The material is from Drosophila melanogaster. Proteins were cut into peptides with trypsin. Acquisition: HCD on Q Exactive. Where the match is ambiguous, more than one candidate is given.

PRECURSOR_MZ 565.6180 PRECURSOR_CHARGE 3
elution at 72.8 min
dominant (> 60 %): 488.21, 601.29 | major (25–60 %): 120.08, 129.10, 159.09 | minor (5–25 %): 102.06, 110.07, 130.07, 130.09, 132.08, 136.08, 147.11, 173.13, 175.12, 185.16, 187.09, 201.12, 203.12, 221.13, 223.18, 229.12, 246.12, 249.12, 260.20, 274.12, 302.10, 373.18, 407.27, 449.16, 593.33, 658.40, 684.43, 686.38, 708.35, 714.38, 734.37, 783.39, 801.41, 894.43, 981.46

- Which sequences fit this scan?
  RTDDIISWDADFLK [99%]

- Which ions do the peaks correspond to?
  120.08 -> imm(F), 129.10 -> y1-H2O, 130.09 -> y1-NH3, 147.11 -> y1, 159.09 -> imm(W), 173.13 -> internal IS-CO, 201.12 -> internal IS, 229.12 -> internal DI, 246.12 -> internal SW-CO, 260.20 -> y2, 274.12 -> internal SW, 302.10 -> internal DAD, 373.18 -> b3, 407.27 -> y3, 449.16 -> internal DADF, 488.21 -> b4, 593.33 -> y5, 601.29 -> b5, 686.38 -> a6, 708.35 -> y6, 714.38 -> b6, 801.41 -> b7, 894.43 -> y7, 981.46 -> y8

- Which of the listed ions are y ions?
  y1, y2, y3, y5, y6, y7 and y8.

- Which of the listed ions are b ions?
  b3, b4, b5, b6 and b7.

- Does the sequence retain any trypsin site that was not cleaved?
  1 left uncut: after R1.

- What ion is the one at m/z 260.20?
  The peak at m/z 260.20 belongs to y2, i.e. the last 2 residues (LK), charge 1+.